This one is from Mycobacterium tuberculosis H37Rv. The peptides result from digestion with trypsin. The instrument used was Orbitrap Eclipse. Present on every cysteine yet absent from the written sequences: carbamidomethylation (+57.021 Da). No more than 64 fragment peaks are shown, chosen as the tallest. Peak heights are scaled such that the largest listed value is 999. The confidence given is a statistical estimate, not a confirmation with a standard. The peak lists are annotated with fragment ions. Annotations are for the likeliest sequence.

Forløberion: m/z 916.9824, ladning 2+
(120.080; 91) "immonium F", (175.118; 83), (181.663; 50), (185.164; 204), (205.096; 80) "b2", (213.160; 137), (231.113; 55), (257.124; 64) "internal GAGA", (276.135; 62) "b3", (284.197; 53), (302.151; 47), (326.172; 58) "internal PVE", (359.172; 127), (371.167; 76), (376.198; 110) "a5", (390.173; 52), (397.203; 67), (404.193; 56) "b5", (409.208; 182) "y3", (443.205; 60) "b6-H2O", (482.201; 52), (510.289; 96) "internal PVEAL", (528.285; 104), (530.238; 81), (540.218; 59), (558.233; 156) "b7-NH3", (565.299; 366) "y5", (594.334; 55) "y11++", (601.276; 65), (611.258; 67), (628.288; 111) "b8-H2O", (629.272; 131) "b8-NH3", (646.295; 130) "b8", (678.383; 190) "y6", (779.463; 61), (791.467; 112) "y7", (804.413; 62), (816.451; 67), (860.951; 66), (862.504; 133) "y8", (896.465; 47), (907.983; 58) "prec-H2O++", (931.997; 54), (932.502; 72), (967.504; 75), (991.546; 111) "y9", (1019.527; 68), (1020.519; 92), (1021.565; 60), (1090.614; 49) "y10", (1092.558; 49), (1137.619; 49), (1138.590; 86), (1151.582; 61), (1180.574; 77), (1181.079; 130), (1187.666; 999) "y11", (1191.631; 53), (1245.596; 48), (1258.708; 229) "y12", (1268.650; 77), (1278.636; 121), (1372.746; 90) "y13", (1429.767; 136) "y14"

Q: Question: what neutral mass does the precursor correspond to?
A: In daltons, 1831.950, from (m/z − 1.00728) × 2.

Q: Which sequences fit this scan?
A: FGAGAGNAPVEALIGVFDK (99%)
Probable second peptide in the scan: VIASTGADVAAALSGAIGAMSGPLHGGAPAR, charge 3, m/z 916.15; its peaks: y1 175.118, b2 213.160, b3 284.197, y6 528.285, y10 932.502, y14 1278.636